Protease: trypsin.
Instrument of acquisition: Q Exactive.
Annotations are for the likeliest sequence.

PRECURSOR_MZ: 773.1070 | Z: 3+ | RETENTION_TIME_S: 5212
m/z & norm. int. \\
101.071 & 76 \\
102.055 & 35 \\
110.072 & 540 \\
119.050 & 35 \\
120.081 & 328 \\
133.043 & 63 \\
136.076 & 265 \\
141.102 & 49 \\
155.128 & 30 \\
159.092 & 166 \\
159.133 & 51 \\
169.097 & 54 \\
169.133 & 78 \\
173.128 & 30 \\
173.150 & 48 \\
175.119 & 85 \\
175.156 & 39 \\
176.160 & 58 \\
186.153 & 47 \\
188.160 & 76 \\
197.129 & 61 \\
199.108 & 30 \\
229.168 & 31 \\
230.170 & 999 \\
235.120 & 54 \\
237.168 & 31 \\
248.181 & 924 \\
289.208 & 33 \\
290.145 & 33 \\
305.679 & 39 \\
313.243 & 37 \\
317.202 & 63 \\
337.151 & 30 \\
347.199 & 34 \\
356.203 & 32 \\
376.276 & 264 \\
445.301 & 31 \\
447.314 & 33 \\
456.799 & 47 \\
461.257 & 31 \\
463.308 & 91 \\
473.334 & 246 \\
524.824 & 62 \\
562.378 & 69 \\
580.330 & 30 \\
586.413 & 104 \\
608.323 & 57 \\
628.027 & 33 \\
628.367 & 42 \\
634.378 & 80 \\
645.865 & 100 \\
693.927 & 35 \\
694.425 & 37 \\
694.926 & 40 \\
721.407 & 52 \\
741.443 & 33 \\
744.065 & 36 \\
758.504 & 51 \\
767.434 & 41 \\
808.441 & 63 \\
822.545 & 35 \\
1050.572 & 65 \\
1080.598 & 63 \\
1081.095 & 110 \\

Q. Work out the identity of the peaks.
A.
101.07: imm. Q
102.06: imm. E
120.08: imm. F
159.09: imm. W
230.17: intact tag
289.21: a1
317.20: b1
376.28: y1
461.26: b3
580.33: a4
586.41: y3
608.32: b4
634.38: y8 2+
721.41: b5
767.43: p-NH3 3+
808.44: b6
822.55: y5-NH3
1050.57: b8

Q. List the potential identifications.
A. (+229.16)-SSGFLSIEWQNPRPLK(+229.16)
Reliability: 0.98

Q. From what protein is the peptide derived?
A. Complement C4 (C4, P01030), residues 467 to 482 (not unique: other genes encoding it, 1).

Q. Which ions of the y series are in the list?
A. y1, y3 and y8.